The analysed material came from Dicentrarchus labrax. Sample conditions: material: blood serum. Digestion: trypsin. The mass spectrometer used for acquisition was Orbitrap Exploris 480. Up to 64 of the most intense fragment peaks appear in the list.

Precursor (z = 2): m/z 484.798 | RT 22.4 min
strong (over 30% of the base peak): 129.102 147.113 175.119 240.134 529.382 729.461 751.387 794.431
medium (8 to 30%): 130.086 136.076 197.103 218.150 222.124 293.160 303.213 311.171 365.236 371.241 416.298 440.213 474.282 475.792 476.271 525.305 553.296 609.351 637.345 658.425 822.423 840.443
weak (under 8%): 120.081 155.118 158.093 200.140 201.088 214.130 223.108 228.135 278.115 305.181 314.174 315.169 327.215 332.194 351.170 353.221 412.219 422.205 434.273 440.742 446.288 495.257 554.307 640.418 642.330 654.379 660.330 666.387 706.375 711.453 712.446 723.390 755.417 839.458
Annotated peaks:
175.119 → y1
303.213 → y2
416.298 → y3
529.382 → y4
658.425 → y5
729.461 → y6
365.236 → y6++
240.134 → b2
311.171 → b3
440.213 → b4
553.296 → b5
666.387 → b6
158.093 → y1-NH3
640.418 → y5-H2O
711.453 → y6-H2O
222.124 → b2-H2O
223.108 → b2-NH3
293.160 → b3-H2O
422.205 → b4-H2O
412.219 → a4
525.305 → a5
475.792 → precursor-H2O++
200.140 → int. KA
201.088 → int. AE
Rank 1: [Gln->pyro-Glu]-QKAELLKR, probability 99%
PTMs: cyclisation to pyroglutamate on the N-terminus | Molecular formula: C43H77N13O12 | Theoretical neutral mass: 967.5815 Da | Backbone bonds with an ion: 6 of 7 | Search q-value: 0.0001 | From protein: B30.2/SPRY domain-containing protein (si:ch211-14a17.10, A0A8P4GA14) | Residues: 302-309 | Species: Dicentrarchus labrax | Measured neutral mass: 967.581 Da | Order taken from the database: Q1-K2
Apparently also in the isolation window: GRIFYNAK (2+), giving y1 147.113, b2 214.130, y2 218.150, b3 327.215, y3 332.194, b4 474.282, y4 495.257, b5 637.345, b6 751.387, b7 822.423